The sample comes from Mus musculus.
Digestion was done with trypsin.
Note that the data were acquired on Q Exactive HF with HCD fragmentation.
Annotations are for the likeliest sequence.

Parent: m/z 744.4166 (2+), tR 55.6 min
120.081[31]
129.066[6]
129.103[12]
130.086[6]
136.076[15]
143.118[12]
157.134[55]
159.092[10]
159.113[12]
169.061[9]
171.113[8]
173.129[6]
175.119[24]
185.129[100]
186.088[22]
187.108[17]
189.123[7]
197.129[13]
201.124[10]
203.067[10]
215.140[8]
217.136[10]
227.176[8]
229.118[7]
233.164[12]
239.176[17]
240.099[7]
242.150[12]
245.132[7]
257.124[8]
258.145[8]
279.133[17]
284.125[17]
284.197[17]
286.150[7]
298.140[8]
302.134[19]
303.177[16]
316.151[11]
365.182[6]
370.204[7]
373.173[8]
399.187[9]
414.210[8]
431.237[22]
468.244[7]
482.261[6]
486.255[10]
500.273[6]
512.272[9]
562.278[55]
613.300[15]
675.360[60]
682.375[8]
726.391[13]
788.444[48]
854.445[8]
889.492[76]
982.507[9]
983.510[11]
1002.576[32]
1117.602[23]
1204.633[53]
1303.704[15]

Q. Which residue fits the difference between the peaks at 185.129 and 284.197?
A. The step is 99.068; valine (V) has residue mass 99.068 and matches it.

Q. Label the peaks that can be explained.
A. y1+ +R 175.119 | y2+ +Q 303.177 | y3+ +Q 431.237 | y4+ +M 562.278 | y5+ +L 675.360 | y6+ +L 788.444 | y7+ +T 889.492 | y8+ +L 1002.576 | y9+ +D 1117.602 | y10+ +S 1204.633 | y11+ +V 1303.704 | b2+ +LA 185.129 | b3+ +V 284.197 | b5+ +SD 486.255 | y2-NH3+ 286.150 | y3-NH3+ 414.210 | b5-H2O+ 468.244 | b7-H2O+ 682.375 | a2+ 157.134 | internal-AV-CO 143.118 | internal-VS-CO 159.113 | internal-AV 171.113 | internal-VS 187.108 | internal-LT-H2O 197.129 | internal-DL-CO 201.124 | internal-SD 203.067 | internal-LT 215.140 | internal-LM-CO 217.136 | internal-LL 227.176 | internal-DL 229.118 | internal-LM 245.132 | internal-QQ 257.124 | internal-AVS 258.145 | internal-VSD-H2O 284.125 | internal-SDL-H2O 298.140 | internal-VSD 302.134 | internal-SDL 316.151 | internal-AVSD 373.173

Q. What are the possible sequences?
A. LAVSDLTLLMQQR
Match confidence: 0.99
Lower-ranked matches: none found